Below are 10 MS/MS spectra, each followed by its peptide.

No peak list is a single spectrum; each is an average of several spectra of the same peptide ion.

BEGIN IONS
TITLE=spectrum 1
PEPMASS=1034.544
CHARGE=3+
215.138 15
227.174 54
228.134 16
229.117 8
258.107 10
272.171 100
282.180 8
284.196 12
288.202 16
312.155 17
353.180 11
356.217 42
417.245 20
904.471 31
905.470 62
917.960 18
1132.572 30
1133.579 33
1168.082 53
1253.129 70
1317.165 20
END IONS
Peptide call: LLELQGIANTTLEMVAERVDYPLDELR, probability 0.90
Calculated mass: 3100.6115 Da | Taxon: Escherichia coli | Residues the ladder does not order: G6-I7, N9-L12, E13-D20, Y21-D24, L26-R27
Peaks accounted for:
ion	m/z
y2	288.202
y3	417.245
y7	905.470
y15++	917.960
y19++	1132.572
y20++	1168.082
y22++	1253.129
y23++	1317.165
b2	227.174
b3	356.217
int(TL)	215.138
int(LD)	229.117

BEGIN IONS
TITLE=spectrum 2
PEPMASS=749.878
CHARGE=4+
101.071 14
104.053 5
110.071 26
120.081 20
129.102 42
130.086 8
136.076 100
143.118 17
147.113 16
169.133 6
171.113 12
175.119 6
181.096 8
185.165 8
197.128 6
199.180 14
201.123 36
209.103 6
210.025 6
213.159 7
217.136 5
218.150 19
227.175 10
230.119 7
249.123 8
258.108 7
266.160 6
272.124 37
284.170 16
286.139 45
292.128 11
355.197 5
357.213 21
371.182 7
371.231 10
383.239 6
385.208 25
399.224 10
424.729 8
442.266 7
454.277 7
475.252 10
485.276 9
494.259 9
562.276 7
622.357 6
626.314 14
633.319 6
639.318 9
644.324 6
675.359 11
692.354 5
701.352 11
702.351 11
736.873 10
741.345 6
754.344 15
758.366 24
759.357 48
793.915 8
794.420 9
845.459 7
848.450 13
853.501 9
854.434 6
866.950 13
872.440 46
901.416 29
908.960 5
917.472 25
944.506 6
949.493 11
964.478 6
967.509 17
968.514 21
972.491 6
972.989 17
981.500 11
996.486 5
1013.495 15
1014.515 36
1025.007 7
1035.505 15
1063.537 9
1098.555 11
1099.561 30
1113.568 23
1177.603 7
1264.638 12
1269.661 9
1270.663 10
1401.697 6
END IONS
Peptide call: KLEASN(+0.98)DIYQTFIAHSIDTPEKFEAK, probability 0.99
Calculated mass: 2995.4815 Da | Taxon: Escherichia coli | Residues the ladder does not order: K1-E3, S5-N6, T11-I13, H15-S16, I17-D18, P20-E21, F23-E24
Peaks accounted for:
ion	m/z
y1	147.113
y2	218.150
y4	494.259
y5	622.357
y7	848.450
y7++	424.729
y8	949.493
y8++	475.252
y10	1177.603
y12	1401.697
y12++	701.352
y13++	736.873
y16++	917.472
y17++	981.500
b3	371.231
b4	442.266
b6	644.324
b7	759.357
b8	872.440
b9	1035.505
y1-H2O	129.102
y1-NH3	130.086
y2-NH3	201.123
y12-H2O++	692.354
y16-NH3++	908.960
y17-H2O++	972.491
y17-NH3++	972.989
b6-H2O	626.314
b7-H2O	741.345
int(AH)	209.103
int(TF)	249.123
int(YQ)	292.128
int(PEK)	355.197
int(PEKFEA)	702.351
immonium Q	101.071
immonium H	110.071
immonium F	120.081
immonium Y	136.076

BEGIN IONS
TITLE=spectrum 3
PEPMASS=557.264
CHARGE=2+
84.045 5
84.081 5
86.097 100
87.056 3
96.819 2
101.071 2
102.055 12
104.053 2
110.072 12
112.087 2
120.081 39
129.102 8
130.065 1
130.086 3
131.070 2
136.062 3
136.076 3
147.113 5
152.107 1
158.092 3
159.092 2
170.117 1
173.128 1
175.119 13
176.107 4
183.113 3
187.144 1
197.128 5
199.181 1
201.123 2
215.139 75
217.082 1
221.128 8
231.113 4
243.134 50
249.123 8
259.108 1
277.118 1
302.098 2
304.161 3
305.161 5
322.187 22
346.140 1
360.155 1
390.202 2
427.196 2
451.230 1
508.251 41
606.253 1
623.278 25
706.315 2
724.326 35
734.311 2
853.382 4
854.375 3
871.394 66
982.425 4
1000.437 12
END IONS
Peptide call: LEFTDGEFR, probability 0.99
Calculated mass: 1112.5138 Da | Taxon: Escherichia coli | Residues the ladder does not order: none
Peaks accounted for:
ion	m/z
y1	175.119
y2	322.187
y3	451.230
y4	508.251
y5	623.278
y6	724.326
y7	871.394
y8	1000.437
b2	243.134
b3	390.202
y1-NH3	158.092
y2-NH3	305.161
y5-NH3	606.253
y6-H2O	706.315
y7-H2O	853.382
y7-NH3	854.375
y7-H2O++	427.196
y8-H2O	982.425
a2	215.139
int(TD)	217.082
int(FT-CO)	221.128
int(FT-H2O)	231.113
int(FT)	249.123
int(EF-H2O)	259.108
int(EF)	277.118
int(DGE)	302.098
immonium E-H2O	84.045
immonium L/I	86.097
immonium E	102.055
immonium R-NH3	112.087
immonium F	120.081

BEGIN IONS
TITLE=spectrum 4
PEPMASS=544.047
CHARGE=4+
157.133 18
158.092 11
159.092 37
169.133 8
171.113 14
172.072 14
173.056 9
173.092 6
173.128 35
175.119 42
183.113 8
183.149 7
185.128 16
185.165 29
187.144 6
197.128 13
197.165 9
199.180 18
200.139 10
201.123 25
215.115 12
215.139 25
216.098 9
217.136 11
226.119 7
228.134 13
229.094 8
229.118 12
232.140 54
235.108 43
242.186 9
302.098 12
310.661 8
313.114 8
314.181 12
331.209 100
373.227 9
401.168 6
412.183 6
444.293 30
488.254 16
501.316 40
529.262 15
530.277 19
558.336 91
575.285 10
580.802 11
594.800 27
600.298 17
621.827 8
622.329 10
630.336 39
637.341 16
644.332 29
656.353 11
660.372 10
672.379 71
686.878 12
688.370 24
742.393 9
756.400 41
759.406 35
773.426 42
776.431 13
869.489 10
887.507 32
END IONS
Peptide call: KLMDSIAKGDEVLTNGGLVGR, probability 0.99
Calculated mass: 2172.1573 Da | Taxon: Escherichia coli | Residues the ladder does not order: K1-L2, G9-D10
Peaks accounted for:
ion	m/z
y1	175.119
y2	232.140
y3	331.209
y4	444.293
y5	501.316
y6	558.336
y7	672.379
y8	773.426
b2	242.186
b3	373.227
b4	488.254
b5	575.285
b6	688.370
b7	759.406
b8	887.507
b10++	530.277
b11++	594.800
b12++	644.332
y1-NH3	158.092
y2-NH3	215.115
y3-NH3	314.181
y8-NH3	756.400
b8-H2O	869.489
a6	660.372
int(IA-CO)	157.133
int(GL)	171.113
int(NG)	172.072
int(GD)	173.056
int(SI-CO)	173.128
int(SI-H2O)	183.113
int(IA)	185.128
int(LT-CO)	187.144
int(LT-H2O)	197.128
int(AK)	200.139
int(SI)	201.123
int(LT)	215.139
int(TN)	216.098
int(GGL)	228.134
int(NGG)	229.094
int(EV)	229.118
int(GDE)	302.098
int(GDEV)	401.168

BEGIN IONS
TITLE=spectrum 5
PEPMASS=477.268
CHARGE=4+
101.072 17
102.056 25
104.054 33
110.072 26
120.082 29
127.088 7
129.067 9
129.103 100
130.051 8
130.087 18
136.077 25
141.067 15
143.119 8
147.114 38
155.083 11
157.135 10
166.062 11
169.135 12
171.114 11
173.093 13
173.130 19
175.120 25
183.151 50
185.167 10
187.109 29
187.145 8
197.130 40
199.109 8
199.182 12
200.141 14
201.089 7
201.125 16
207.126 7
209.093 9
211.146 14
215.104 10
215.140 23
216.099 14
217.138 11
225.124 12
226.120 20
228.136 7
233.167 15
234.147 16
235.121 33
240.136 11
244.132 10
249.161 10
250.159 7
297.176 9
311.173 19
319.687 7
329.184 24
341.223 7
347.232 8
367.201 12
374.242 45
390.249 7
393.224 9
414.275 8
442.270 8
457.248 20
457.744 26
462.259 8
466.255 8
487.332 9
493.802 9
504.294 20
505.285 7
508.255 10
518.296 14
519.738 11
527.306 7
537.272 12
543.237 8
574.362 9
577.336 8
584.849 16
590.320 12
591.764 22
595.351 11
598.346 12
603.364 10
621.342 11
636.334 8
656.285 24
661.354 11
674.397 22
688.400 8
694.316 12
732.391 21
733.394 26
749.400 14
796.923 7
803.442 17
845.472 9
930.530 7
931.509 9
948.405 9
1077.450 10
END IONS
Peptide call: LEHQLQLLQEAVNSKR, probability 0.99
Calculated mass: 1905.0432 Da | Taxon: Escherichia coli | Residues the ladder does not order: L1-Q4, S14-K15
Peaks accounted for:
ion	m/z
y1	175.120
y3	390.249
y4	504.294
y5	603.364
y6	674.397
y7	803.442
y8	931.509
y8++	466.255
b4	508.255
b5	621.342
b5++	311.173
b6	749.400
y7-H2O++	393.224
y8-H2O++	457.248
y8-NH3++	457.744
b2-H2O	225.124
a2	215.140
immonium Q	101.072
immonium E	102.056
immonium H	110.072

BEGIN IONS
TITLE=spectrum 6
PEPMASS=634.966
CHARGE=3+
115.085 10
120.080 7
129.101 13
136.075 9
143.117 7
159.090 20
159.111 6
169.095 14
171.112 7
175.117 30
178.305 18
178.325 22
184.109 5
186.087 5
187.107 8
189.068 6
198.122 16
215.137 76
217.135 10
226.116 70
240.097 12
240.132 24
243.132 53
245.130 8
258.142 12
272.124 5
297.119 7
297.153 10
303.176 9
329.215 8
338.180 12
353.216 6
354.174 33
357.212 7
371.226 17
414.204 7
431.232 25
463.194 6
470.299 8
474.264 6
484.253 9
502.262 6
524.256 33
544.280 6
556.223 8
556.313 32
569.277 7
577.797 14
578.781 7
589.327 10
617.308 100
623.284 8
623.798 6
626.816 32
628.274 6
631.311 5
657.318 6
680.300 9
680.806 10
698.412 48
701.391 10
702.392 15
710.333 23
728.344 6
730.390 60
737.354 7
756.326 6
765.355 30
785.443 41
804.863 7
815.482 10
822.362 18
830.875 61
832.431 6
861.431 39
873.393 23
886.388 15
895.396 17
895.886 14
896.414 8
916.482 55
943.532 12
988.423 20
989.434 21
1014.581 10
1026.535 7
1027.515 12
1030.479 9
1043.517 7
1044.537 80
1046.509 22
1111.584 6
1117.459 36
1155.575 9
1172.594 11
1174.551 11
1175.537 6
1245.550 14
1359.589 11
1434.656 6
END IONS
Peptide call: LEMGLNKEDYWWYR, probability 0.99
Calculated mass: 1901.8771 Da | Taxon: Escherichia coli | Residues the ladder does not order: G4-L5
Peaks accounted for:
ion	m/z
y1	175.117
y2	338.180
y3	524.256
y4	710.333
y5	873.393
y6	988.423
y7	1117.459
y8	1245.550
y8++	623.284
y9	1359.589
y9++	680.300
y11++	765.355
y12++	830.875
y13++	895.396
b2	243.132
b5	544.280
b9	1030.479
y12-NH3++	822.362
y13-H2O++	886.388
b10-H2O	1175.537
a2	215.137
immonium Y	136.075
immonium W	159.090
y9++ iso1	680.806
y13++ iso1	895.886
y6 iso1	989.434

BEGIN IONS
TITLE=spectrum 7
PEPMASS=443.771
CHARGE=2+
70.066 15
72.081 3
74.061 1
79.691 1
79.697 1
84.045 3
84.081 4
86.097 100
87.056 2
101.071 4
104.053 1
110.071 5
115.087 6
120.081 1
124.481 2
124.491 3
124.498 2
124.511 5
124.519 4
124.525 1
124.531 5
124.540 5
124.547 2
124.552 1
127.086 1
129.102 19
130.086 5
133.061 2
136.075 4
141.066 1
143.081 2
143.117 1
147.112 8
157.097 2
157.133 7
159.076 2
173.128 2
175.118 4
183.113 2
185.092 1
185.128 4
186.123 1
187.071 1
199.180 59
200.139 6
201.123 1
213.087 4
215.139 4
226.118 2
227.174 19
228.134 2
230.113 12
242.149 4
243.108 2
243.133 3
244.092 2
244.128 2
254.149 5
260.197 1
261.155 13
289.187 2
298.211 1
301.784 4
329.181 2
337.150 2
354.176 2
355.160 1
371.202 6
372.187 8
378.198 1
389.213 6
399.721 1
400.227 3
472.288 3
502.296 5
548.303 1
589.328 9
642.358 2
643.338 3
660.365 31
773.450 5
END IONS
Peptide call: LLASIQNK, probability 0.99
Calculated mass: 885.5284 Da | Taxon: Escherichia coli | Residues the ladder does not order: none
Peaks accounted for:
ion	m/z
y1	147.112
y2	261.155
y3	389.213
y4	502.296
y5	589.328
y6	660.365
y7	773.450
b2	227.174
b3	298.211
y1-H2O	129.102
y1-NH3	130.086
y2-NH3	244.128
y3-H2O	371.202
y3-NH3	372.187
y6-H2O	642.358
y6-NH3	643.338
a2	199.180
int(AS-H2O)	141.066
int(LA-CO)	157.133
int(AS)	159.076
int(SI-CO)	173.128
int(SI-H2O)	183.113
int(LA)	185.128
int(SI)	201.123
int(IQ)	242.149
int(QN)	243.108
int(SIQ)	329.181
immonium Q-NH3	84.045
immonium K-NH3	84.081
immonium L/I	86.097
immonium N	87.056
immonium Q	101.071

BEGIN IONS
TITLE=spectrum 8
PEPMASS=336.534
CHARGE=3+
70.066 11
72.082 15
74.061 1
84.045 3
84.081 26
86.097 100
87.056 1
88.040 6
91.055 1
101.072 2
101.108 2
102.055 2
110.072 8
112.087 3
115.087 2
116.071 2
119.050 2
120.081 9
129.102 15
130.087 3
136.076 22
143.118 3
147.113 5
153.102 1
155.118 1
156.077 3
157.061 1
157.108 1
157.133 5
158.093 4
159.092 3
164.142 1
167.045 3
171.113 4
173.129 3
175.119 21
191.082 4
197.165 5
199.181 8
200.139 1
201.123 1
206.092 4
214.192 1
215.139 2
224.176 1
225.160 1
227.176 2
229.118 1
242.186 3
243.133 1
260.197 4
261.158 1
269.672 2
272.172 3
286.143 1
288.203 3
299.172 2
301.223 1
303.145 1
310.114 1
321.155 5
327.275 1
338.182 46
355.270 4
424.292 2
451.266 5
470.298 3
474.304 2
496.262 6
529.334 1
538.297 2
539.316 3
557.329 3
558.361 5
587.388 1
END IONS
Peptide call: KIIDSLYR, probability 0.99
Calculated mass: 1006.5811 Da | Residues the ladder does not order: K1-I2
Peaks accounted for:
ion	m/z
y1	175.119
y2	338.182
y3	451.266
y4	538.297
b2	242.186
b3	355.270
b4	470.298
b5	557.329
y1-H2O	157.108
y1-NH3	158.093
y2-NH3	321.155
b2-H2O	224.176
b2-NH3	225.160
b5-H2O	539.316
a1	101.108
a2	214.192
a3	327.275
a5	529.334
int(SL-CO)	173.129
int(II-CO)	199.181
int(SL)	201.123
int(II)	227.176
int(ID)	229.118
immonium K-NH3	84.081
immonium L/I	86.097
immonium D	88.040
immonium R-NH3	112.087
immonium Y	136.076

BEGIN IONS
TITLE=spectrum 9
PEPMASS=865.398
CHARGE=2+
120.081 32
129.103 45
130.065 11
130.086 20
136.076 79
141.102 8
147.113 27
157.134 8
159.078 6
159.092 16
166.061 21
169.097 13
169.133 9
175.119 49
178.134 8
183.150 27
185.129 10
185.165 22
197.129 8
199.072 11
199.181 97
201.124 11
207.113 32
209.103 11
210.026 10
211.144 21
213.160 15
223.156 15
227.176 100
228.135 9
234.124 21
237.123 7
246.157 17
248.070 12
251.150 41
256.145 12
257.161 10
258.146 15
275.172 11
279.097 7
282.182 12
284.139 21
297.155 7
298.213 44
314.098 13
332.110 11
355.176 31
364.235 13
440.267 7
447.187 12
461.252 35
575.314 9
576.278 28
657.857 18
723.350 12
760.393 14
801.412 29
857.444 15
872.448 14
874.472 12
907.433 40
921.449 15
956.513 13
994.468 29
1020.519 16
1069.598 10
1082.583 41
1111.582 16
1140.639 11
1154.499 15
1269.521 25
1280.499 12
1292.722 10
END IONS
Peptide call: LLAYN(+0.98)C(+57.02)SPSFN(+0.98)WQK, probability 0.99
Calculated mass: 1728.7818 Da | Taxon: Escherichia coli | Residues the ladder does not order: Y4-C6, P8-S9
Peaks accounted for:
ion	m/z
y1	147.113
y2	275.172
y3	461.252
y4	576.278
y5	723.350
y7	907.433
y8	994.468
b2	227.176
b3	298.213
y1-H2O	129.103
y1-NH3	130.086
y2-H2O	257.161
y2-NH3	258.146
a2	199.181
int(LA-CO)	157.134
int(LA)	185.129
int(C(+57.02)S)	248.070
int(YN(+0.98))	279.097
int(PSFN(+0.98))	447.187
immonium F	120.081
immonium Y	136.076
immonium W	159.092

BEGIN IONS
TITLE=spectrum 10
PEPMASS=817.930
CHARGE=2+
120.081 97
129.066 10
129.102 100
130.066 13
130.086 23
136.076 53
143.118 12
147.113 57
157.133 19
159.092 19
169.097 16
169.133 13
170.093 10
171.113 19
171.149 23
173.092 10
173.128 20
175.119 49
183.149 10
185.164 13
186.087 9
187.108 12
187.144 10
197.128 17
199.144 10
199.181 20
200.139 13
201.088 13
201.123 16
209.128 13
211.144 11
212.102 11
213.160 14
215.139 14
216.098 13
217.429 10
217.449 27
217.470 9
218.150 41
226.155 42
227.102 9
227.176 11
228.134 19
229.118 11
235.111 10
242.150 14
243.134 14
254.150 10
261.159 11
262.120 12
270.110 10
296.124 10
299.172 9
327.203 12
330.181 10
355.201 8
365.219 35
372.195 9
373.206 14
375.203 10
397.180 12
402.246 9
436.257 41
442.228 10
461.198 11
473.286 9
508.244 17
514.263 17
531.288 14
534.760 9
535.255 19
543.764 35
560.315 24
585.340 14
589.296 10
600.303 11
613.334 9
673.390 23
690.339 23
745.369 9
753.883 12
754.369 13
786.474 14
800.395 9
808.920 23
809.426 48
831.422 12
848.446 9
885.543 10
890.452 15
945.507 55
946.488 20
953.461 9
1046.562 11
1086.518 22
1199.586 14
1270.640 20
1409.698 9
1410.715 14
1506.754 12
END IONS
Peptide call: KPSEFTPNNAIAFAK, probability 0.99
Calculated mass: 1633.8464 Da | Taxon: Escherichia coli | Residues the ladder does not order: S3-E4, P7-N9
Peaks accounted for:
ion	m/z
y1	147.113
y2	218.150
y3	365.219
y4	436.257
y9	945.507
y10	1046.562
y13	1409.698
y14	1506.754
y14++	753.883
b2	226.155
b4	442.228
b5	589.296
b6	690.339
b9++	508.244
b10	1086.518
b10++	543.764
b11++	600.303
b12	1270.640
y1-H2O	129.102
y1-NH3	130.086
y2-H2O	200.139
y2-NH3	201.123
y8-NH3	831.422
y14-NH3++	745.369
b2-NH3	209.128
b10-H2O++	534.760
b10-NH3++	535.255
prec-H2O++	808.920
prec-NH3++	809.426
int(NA)	186.087
int(PN)	212.102
int(NAI)	299.172
int(PNNA)	397.180
int(PSEF)	461.198
immonium F	120.081
y13 iso1	1410.715

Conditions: Taxonomy: Escherichia coli. The fragments were produced by HCD.